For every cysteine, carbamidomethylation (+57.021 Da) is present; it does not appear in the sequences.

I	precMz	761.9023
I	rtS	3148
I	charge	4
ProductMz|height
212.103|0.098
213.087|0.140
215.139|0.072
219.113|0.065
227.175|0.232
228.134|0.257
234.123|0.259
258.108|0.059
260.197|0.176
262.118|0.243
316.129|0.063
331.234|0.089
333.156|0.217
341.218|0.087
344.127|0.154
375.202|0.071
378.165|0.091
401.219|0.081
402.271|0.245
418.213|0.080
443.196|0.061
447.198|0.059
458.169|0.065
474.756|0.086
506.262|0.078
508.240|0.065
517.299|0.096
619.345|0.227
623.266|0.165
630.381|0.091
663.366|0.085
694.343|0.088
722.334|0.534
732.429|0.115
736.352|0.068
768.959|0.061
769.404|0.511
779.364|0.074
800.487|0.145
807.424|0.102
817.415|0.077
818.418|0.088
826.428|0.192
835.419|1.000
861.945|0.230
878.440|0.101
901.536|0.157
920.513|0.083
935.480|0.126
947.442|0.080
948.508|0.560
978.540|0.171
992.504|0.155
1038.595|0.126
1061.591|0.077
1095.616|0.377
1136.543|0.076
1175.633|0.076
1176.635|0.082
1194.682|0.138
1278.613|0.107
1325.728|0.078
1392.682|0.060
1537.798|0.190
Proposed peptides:
#1 SEKYDVIIINFANPDMVGHTGILDAAIK (very strong)
PTMs: none
Protein match: 2,3-bisphosphoglycerate-independent phosphoglycerate mutase (gpmI, C7GDM9)
Position in protein: 387-414
Measured neutral mass: 3043.580 Da
Annotation:
ion	m/z
int NP	212.10
int PD	213.09
int FA	219.11
int II	227.18
int IN	228.13
int NF-CO	234.12
int DAA	258.11
y2	260.20
int NF	262.12
y3	331.23
int NFA	333.16
int IIN	341.22
int PDM	344.13
int INF	375.20
int YDV	378.17
y4	402.27
b7^2	418.21
int PDMV	443.20
int NFAN	447.20
int NPDM	458.17
b8^2	474.76
int KYDV	506.26
b4	508.24
y5	517.30
b5	623.27
y6	630.38
y13^2	663.37
a6	694.34
b6	722.33
y15^2	769.40
y8	800.49
a7	807.42
b7-H2O	817.42
y16^2	826.43
b7	835.42
y17^2	861.95
y9	901.54
a8	920.51
y18^2	935.48
b8	948.51
y19^2	992.50
y10	1038.60
b9	1061.59
y11	1095.62
b10	1175.63
b10 M+1	1176.64
y12	1194.68
y13	1325.73
y15	1537.80

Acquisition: Origin (species): Roseburia intestinalis L1-82. The sample: strain: L1-82; genome: PRJNA30005; medium: YCFA with 0.5% glucose; time: mid-exponential phase. Protein cleavage by trypsin. Acquisition: HCD on Q Exactive.